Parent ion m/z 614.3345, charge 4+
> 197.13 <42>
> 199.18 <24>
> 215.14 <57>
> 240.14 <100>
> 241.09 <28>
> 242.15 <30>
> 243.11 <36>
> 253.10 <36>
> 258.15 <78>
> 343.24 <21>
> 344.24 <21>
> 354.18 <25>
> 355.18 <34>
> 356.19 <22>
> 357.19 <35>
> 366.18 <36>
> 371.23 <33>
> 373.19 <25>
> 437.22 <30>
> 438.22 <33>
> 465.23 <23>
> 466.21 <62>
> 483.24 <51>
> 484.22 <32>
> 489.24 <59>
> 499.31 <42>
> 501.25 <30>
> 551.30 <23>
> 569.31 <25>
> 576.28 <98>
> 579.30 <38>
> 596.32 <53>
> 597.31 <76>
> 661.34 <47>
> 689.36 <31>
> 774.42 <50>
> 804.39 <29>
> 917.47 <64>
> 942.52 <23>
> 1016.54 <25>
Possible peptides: {"EIALHDLPAIIDHVLDISGQER": "90%"}
Modifications: none
Molecular formula: C108H176N30O35
Calculated monoisotopic mass: 2453.2914 Da
Mass error: +7.1 ppm
Share of listed intensity explained: 45%
Bond coverage: 6 of 21
Source protein: Egg-specific protein (693022, Q17219)
Taxon: Bombyx mori
Precursor neutral mass: 2453.309 Da
Peptide ends: one end was not made by the enzyme
Residues the ladder does not order: E1-H13, G19-R22
Annotation: a2 (215.14), int ISG-H2O (240.14), int ISG (258.15), int LHD (366.18), int ALHD (437.22), y4 (489.24), y5 (576.28), b6-H2O (661.34), y6 (689.36), b7-H2O (774.42), y7 (804.39), y8 (917.47), b9-H2O (942.52), y9 (1016.54)

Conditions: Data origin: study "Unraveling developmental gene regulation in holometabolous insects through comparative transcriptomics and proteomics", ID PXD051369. The sample is from Bombyx mori. Sample details: material: whole animal; time: egg, freshly laid (white); stage: egg. Enzymatic digestion was performed using trypsin. Which instrument and fragmentation? Orbitrap Exploris 480 and HCD.